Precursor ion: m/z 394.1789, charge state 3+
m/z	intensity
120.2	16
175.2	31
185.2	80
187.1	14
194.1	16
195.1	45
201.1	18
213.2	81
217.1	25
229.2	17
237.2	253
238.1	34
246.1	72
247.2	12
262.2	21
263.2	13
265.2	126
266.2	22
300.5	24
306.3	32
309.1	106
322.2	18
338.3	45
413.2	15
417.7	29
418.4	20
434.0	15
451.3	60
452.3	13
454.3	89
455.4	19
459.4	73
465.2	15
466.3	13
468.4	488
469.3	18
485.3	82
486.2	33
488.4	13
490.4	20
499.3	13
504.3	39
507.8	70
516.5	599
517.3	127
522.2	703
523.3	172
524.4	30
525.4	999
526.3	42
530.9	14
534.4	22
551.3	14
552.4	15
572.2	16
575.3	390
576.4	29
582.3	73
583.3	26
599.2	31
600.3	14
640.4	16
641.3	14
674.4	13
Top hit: MNTDHPFYR
Reliability: 0.99
Elemental formula: C52H73N15O15S
Calculated mass: 1179.5131 Da
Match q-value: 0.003
Order taken from the database: D4-H5
Assignments: 175.2 [y1] | 338.3 [y2] | 485.3 [y3] | 417.7 [y6++] | 468.4 [y7++] | 525.4 [y8++] | 246.1 [b2] | 599.2 [b5] | 516.5 [y8-H2O++] | 486.2 [y3 M+1] | 600.3 [b5 M+1]

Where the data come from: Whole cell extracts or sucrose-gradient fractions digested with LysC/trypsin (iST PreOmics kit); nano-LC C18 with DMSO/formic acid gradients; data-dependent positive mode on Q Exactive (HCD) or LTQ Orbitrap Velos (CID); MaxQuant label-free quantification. Conditions of this sample: organism: Bdellovibrio bacteriovorus; material: cells; extract: sucrose gradient top fraction (soluble cytosolic proteins); method: LTQ Orbitrap Velos, CID, 120 min stepped gradient. enzyme=trypsin. The fragments were produced by CID. Low-resolution MS/MS; allow 0.5 m/z on fragment masses.